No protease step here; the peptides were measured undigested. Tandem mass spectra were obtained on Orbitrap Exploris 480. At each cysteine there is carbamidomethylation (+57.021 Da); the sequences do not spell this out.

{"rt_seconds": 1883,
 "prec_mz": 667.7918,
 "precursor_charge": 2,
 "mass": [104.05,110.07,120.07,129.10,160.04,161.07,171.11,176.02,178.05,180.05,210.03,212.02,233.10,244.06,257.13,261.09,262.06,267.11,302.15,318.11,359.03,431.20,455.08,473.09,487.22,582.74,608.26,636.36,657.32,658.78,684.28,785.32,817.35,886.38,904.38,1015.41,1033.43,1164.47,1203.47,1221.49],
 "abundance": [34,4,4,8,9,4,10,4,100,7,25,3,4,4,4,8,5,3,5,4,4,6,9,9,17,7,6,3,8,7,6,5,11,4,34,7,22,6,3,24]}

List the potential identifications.
LGMESCGIHETT
Conf.: 0.99

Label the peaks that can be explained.
104.05 = M immonium; 904.38 = y8; 1221.49 = y11; 1033.43 = y9; 487.22 = y4; 817.35 = y7; 171.11 = b2; 657.32 = y6; 261.09 = int(ME); 658.78 = precursor-H2O^2; 1015.41 = y9-H2O; 582.74 = y10^2; 608.26 = b11^2; 1164.47 = y10; 431.20 = b4; 302.15 = b3; 886.38 = y8-H2O; 110.07 = H immonium; 120.07 = y1; 318.11 = int(GME); 233.10 = int(ME-CO); 1203.47 = y11-H2O; 267.11 = int(HE)